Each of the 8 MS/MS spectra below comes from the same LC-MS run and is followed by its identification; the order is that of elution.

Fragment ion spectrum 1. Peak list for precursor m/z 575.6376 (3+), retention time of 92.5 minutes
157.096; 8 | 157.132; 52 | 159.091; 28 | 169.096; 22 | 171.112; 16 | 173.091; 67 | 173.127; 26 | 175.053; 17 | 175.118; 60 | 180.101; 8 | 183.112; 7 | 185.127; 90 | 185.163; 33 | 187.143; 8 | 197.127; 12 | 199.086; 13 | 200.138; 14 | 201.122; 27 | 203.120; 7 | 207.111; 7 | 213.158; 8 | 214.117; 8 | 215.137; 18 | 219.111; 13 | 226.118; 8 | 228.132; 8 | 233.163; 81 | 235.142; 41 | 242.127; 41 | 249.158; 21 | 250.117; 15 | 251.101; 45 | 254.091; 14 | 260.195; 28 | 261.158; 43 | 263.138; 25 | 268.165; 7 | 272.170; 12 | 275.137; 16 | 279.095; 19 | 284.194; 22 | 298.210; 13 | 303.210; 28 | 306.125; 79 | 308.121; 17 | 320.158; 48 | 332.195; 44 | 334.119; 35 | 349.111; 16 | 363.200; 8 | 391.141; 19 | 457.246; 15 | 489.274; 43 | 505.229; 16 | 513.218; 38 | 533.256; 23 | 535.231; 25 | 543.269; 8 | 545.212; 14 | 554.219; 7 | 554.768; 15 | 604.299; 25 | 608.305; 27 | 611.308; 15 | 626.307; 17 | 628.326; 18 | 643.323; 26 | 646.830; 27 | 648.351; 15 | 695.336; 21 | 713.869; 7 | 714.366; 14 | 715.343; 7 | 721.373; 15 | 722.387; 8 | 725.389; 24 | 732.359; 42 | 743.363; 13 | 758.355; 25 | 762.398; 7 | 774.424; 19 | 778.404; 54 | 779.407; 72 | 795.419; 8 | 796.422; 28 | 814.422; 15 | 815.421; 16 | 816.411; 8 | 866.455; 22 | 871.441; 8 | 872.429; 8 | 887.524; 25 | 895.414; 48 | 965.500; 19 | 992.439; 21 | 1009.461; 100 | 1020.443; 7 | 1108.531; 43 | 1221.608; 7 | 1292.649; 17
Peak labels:
y1 +R 175.118
y2 +K 303.210
y4 +GE 489.274
y5 +D 604.299
y6 +Q 732.359
y7 +Y 895.414
y8 +N 1009.461
y8 2+ 505.229
y9 +V 1108.531
y9 2+ 554.768
y10 +L 1221.608
y10 2+ 611.308
y11 +A 1292.649
y11 2+ 646.830
b2 +TA 173.091
b3 +F 320.158
y8-NH3 992.439
internal-ALV 284.194
internal-IAL 298.210
internal-AFI 332.195
Leading candidate: TAFIALVNYQDGEKR, probability 99%
Mods: none | Precursor error: +0.9 ppm | Bond coverage: 12 of 14

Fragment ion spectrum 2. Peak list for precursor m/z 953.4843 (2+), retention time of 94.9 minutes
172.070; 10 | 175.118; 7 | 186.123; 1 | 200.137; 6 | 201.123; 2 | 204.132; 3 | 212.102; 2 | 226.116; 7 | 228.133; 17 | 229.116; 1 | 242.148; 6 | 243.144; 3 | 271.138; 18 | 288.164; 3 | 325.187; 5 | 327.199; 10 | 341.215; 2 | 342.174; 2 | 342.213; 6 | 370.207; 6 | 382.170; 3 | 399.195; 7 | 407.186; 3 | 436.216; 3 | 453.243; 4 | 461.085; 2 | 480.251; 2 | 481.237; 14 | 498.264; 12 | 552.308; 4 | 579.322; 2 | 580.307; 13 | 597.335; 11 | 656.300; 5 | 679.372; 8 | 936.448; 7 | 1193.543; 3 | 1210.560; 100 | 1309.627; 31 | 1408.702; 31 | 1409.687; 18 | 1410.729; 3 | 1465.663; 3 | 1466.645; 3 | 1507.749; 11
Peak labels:
y1 +R 175.118
y6 656.300
y11 1210.560
y12 +V 1309.627
y13 +V 1408.702
y14 +V 1507.749
b2 +GN 172.070
b3 +V 271.138
b4 +Q 399.195
b5 +V 498.264
b6 +V 597.335
y11-NH3 1193.543
b4-NH3 382.170
b5-H2O 480.251
b5-NH3 481.237
b6-H2O 579.322
b6-NH3 580.307
b7-NH3 679.372
a3 243.144
internal-VQ-CO 200.137
internal-PN 212.102
internal-VQ 228.133
internal-PNL 325.187
internal-VQV 327.199
internal-NVQ 342.174
Leading candidate: GNVQVVVPNLTESYGSSR, probability 90%
Mods: none | Precursor error: -2.7 ppm | Bond coverage: 8 of 17

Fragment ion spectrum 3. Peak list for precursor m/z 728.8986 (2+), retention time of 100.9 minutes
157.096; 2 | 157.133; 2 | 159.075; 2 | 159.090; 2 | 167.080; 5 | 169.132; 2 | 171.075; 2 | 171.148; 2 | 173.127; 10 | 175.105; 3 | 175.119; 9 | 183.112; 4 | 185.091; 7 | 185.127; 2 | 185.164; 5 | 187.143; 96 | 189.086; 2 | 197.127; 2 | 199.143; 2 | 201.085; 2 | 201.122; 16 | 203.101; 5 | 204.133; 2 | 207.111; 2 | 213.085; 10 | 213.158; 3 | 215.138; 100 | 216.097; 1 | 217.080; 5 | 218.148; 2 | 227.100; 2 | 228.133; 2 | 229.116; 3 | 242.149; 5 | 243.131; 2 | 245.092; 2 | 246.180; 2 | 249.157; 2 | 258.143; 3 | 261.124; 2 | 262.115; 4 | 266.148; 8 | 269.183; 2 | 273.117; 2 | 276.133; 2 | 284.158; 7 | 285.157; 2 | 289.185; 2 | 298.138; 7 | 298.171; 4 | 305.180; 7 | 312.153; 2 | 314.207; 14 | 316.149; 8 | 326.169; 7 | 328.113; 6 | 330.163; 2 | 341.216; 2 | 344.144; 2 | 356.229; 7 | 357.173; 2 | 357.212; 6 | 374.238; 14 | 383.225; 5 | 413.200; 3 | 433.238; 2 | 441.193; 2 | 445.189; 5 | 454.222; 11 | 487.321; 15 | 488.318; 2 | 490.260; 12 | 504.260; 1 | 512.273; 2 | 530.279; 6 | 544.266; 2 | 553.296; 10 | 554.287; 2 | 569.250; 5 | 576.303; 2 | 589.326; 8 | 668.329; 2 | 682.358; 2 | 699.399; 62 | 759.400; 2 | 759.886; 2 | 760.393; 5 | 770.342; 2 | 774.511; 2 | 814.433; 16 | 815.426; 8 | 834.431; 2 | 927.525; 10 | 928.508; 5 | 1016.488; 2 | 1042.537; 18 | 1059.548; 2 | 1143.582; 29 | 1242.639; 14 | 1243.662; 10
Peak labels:
y2 +VK 246.180
y3 +Q 374.238
y4 +I 487.321
y6 +PD 699.399
y7 +D 814.433
y9 +DI 1042.537
y10 +T 1143.582
b2 +TL 215.138
b3 +V 314.207
b5 +TD 530.279
y3-H2O 356.229
y3-NH3 357.212
b2-H2O 197.127
b5-H2O 512.273
a2 187.143
internal-VT-CO 173.127
internal-VT-H2O 183.112
internal-DP-CO 185.091
internal-LV-CO 185.164
internal-TD-CO 189.086
internal-VT 201.122
internal-DP 213.085
internal-LV 213.158
internal-TD 217.080
internal-QV 228.133
internal-DI 229.116
internal-IQ 242.149
internal-VTD-H2O 298.138
internal-TDI-H2O 312.153
internal-VTD 316.149
internal-IDP 326.169
internal-DPD 328.113
internal-TDI 330.163
internal-IQV 341.216
internal-DID 344.144
internal-DIQ 357.173
internal-DIDP 441.193
internal-TDID 445.189
internal-PDIQV 553.296
Leading candidate: TLVTDIDPDIQVK, probability 99%
Mods: none | Precursor error: +0.4 ppm | Bond coverage: 9 of 12

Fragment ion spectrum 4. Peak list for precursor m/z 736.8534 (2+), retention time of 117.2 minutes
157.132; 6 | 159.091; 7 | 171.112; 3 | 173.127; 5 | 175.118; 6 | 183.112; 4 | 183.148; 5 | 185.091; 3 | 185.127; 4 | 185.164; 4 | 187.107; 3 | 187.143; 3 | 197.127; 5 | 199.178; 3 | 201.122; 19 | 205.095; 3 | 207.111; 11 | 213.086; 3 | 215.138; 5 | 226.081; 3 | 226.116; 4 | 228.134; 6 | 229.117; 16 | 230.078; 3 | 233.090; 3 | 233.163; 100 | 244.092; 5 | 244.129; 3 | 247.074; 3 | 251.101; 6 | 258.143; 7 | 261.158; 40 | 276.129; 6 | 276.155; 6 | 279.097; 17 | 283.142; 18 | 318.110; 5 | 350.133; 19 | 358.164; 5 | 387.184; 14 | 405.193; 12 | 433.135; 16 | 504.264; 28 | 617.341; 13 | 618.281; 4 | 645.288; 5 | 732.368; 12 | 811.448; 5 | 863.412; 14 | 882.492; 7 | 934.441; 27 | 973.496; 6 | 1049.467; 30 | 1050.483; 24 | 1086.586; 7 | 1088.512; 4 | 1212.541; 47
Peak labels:
y2 +EK 276.155
y3 +E 405.193
y4 +V 504.264
y5 +I 617.341
y6 +D 732.368
y7 +M 863.412
y8 +A 934.441
y9 +D 1049.467
y10 +Y 1212.541
b2 +LF 261.158
y2-H2O 258.143
y3-H2O 387.184
b9-H2O 1050.483
a2 233.163
internal-DI-CO 201.122
internal-DI 229.117
internal-MD 247.074
internal-YD-CO 251.101
internal-YD 279.097
internal-DAM 318.110
internal-YDA 350.133
internal-DAMD 433.135
Leading candidate: LFYDAMDIVEEK, probability 99%
Mods: none | Precursor error: +1.2 ppm | Bond coverage: 9 of 11

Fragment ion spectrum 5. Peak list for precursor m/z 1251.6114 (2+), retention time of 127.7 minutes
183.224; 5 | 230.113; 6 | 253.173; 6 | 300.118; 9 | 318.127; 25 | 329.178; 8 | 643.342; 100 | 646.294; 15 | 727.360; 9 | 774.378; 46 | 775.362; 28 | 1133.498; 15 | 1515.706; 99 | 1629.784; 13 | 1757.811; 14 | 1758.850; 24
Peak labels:
y6 643.342
y7 +M 774.378
y14 1515.706
y16 +EL 1757.811
b3 +TTD 318.127
b7 646.294
b16 1629.784
b3-H2O 300.118
b8-H2O 727.360
internal-TGA 230.113
internal-VTGA 329.178
Leading candidate: TTDVTGAVELPEGVEMVMPGDNLK, probability 90%
Mods: none | Precursor error: +2.1 ppm | Bond coverage: 7 of 23

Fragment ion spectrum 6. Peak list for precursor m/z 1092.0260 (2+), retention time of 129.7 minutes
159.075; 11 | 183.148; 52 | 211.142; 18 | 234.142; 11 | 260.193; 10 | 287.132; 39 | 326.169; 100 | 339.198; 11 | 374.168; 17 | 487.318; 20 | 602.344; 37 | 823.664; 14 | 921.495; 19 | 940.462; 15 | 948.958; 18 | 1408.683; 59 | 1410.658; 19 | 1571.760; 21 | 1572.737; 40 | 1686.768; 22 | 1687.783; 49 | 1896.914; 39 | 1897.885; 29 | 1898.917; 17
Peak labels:
y2 +LK 260.193
y4 +NI 487.318
y5 +D 602.344
y8 +GYV 921.495
y13 1408.683
y15 +DY 1686.768
y17 +PL 1896.914
y17 2+ 948.958
b2 +TG 159.075
b3 +Q 287.132
internal-PL-CO 183.148
internal-PL 211.142
internal-PLD 326.169
internal-QPL 339.198
Leading candidate: TGQPLDYGDDSLGYVDNILK, probability 90%
Mods: none | Precursor error: -2.5 ppm | Bond coverage: 8 of 19

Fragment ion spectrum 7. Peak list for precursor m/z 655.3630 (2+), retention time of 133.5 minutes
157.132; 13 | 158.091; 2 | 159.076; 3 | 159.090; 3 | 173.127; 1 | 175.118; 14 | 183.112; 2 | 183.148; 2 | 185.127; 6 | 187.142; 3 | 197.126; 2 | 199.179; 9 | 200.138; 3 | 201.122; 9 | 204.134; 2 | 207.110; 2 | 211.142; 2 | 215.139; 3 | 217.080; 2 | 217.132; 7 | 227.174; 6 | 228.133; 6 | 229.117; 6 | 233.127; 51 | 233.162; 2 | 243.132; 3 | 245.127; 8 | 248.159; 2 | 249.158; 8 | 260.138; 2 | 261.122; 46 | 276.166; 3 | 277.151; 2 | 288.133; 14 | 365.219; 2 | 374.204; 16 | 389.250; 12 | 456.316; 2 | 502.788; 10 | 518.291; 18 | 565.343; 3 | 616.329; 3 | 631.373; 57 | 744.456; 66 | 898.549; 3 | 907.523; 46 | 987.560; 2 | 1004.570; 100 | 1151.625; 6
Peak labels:
y1 +R 175.118
y2 +T 276.166
y3 +L 389.250
y4 +E 518.291
y5 +L 631.373
y6 +I 744.456
y7 +Y 907.523
y8 +P 1004.570
y8 2+ 502.788
y9 +F 1151.625
b2 +AS 159.076
y1-NH3 158.091
b3-H2O 288.133
internal-LT-CO 187.142
internal-LT-H2O 197.126
internal-IL-CO 199.179
internal-LT 215.139
internal-FP-CO 217.132
internal-IL 227.174
internal-PY-CO 233.127
internal-LE 243.132
internal-FP 245.127
internal-YI-CO 249.158
internal-PY 261.122
internal-YI 277.151
internal-PYI 374.204
internal-PYILE 616.329
Leading candidate: ASFPYILELTR, probability 99%
Mods: none | Precursor error: +2.8 ppm | Bond coverage: 9 of 10

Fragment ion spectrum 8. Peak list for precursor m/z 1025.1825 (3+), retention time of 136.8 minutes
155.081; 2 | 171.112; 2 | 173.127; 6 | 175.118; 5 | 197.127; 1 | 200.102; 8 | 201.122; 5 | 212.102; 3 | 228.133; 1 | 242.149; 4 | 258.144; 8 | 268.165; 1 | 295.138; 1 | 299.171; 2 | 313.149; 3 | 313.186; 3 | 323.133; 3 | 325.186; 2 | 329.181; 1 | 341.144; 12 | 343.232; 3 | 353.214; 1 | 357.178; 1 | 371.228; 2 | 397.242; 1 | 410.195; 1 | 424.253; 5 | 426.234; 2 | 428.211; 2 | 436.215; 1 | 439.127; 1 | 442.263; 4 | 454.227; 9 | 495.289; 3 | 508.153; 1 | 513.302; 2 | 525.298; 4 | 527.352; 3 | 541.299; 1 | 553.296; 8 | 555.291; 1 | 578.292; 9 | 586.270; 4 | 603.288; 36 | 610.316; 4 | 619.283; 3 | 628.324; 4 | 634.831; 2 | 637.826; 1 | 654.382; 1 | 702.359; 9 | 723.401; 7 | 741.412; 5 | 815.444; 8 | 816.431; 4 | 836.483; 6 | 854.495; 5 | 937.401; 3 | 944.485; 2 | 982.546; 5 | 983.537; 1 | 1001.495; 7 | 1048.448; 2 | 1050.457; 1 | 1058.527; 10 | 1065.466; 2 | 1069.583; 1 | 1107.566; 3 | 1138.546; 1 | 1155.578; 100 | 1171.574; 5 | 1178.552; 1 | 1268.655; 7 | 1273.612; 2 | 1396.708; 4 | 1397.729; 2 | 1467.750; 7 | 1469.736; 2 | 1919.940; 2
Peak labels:
y1 +R 175.118
y5 603.288
y6 +V 702.359
y7 +I 815.444
y8 +E 944.485
y9 +G 1001.495
y10 +G 1058.527
y11 +P 1155.578
y11 2+ 578.292
y12 +L 1268.655
y12 2+ 634.831
y13 +Q 1396.708
y14 +A 1467.750
b2 +TV 201.122
b3 +G 258.144
b4 +L 371.228
b5 +A 442.263
b6 +A 513.302
b7 +D 628.324
b8 +L 741.412
b9 +L 854.495
b10 +Q 982.546
b11 +S 1069.583
y5-NH3 586.270
y11-NH3 1138.546
b4-H2O 353.214
b5-H2O 424.253
b6-H2O 495.289
b7-H2O 610.316
b8-H2O 723.401
b9-H2O 836.483
a2 173.127
a4 343.232
internal-PG 155.081
internal-GL 171.112
internal-VP 197.127
internal-AQ 200.102
internal-PGG 212.102
internal-LQ 242.149
internal-LPG 268.165
internal-VAQ 299.171
internal-AQL 313.186
internal-LPGG 325.186
internal-LQS 329.181
internal-PGGE 341.144
internal-GGEI 357.178
internal-SM[Oxidation]GM[Oxidation] 439.127
internal-PGGEI 454.227
internal-PGGEIV 553.296
Leading candidate: TVGLAADLLQSM[Oxidation]GM[Oxidation]SVAQLPGGEIVPAMER, probability 99%
Mods: oxidation on M12 and oxidation on M14 | Precursor error: -1.2 ppm | Bond coverage: 21 of 29

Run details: The sample was digested using trypsin. MS/MS acquired on Q Exactive.